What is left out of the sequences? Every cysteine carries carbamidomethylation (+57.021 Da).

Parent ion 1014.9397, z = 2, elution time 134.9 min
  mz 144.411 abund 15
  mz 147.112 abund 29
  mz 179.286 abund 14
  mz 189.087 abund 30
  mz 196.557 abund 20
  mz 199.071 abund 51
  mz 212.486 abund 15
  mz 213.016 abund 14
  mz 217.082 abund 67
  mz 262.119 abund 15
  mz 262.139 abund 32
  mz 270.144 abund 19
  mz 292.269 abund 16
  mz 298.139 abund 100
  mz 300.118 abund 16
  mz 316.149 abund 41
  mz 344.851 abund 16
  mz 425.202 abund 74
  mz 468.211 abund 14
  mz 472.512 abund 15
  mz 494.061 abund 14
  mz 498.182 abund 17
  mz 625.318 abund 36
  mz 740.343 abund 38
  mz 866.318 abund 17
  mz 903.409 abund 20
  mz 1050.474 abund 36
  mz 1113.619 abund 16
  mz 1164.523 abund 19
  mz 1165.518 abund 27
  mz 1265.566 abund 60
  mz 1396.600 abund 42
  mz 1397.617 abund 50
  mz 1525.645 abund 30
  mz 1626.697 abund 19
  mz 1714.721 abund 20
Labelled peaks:
- y1 +K, 147.112
- y2 +D, 262.139
- y3 +Y, 425.202
- y5 +TV, 625.318
- y6 +D, 740.343
- y7 +Y, 903.409
- y8 +F, 1050.474
- y9 +N, 1164.523
- y10 +T, 1265.566
- y11 +M, 1396.600
- y12 +E, 1525.645
- y13 +T, 1626.697
- b2 +DT, 217.082
- b3 +V, 316.149
- b2-H2O, 199.071
- b3-H2O, 298.139
- a2, 189.087
- int. NF, 262.119
- y9 13C, 1165.518
Best hit: DTVSTEMTNFYDTVYDK (near certain, 99%)
Modifications: none | Theoretical neutral mass: 2027.8670 Da | Precursor mass error: -1.1 ppm | Explained intensity: 71% | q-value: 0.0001 | From protein: Tetraspanin (CD81, A0A671U7Q3)

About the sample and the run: The sample was taken from Sparus aurata. The sample: material: liver; trial: overcrowding; time: 54 days. For digestion, trypsin was used. Acquired on Q Exactive.